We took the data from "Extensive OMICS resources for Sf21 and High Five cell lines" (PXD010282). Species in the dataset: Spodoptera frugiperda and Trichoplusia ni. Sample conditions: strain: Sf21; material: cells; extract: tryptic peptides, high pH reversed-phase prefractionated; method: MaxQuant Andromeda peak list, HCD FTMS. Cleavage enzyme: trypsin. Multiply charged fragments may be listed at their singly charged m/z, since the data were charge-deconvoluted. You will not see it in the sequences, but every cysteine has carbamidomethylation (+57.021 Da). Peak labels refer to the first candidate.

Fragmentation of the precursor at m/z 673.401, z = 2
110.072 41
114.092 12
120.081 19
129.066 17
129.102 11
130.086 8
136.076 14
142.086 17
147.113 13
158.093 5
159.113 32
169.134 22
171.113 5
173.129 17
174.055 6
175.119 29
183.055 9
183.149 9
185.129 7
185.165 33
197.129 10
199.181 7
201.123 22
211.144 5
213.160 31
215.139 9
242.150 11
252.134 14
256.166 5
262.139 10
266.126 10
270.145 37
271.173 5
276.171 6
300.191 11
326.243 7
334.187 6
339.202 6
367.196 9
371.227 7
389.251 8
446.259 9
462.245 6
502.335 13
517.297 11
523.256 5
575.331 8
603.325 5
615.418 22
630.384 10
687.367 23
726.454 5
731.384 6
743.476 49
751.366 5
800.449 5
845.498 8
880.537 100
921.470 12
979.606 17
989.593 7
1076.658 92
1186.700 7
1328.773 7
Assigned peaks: 175.119 = y1+ +R | 389.251 = y3+ +TL | 502.335 = y4+ +L | 615.418 = y5+ +I | 743.476 = y6+ +Q | 880.537 = y7+ +H | 979.606 = y8+ +V | 1076.658 = y9+ +P | 142.086 = b1+ +[Formyl]-L | 270.145 = b2+ +Q | 367.196 = b3+ +P | 603.325 = b5+ +VH | 731.384 = b6+ +Q | 158.093 = y1-NH3+ | 271.173 = y2-NH3+ | 726.454 = y6-NH3+ | 1186.700 = y10-H2O+ | 252.134 = b2-H2O+ | 114.092 = a1+ | 242.150 = a2+ | 339.202 = a3+ | 575.331 = a5+ | 169.134 = internal PV-CO | 197.129 = internal PV | 215.139 = internal LT | 266.126 = internal HQ | 334.187 = internal PVH | 462.245 = internal QPVH | 110.072 = H immonium
Top hit: [Formyl]-LQPVHQILTLR
How sure: probable
PTMs: formylation on the N-terminus
Formula: C61H104N18O16
Bonds covered: 9 of 10
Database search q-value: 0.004
Order not shown by the fragments: T9-L10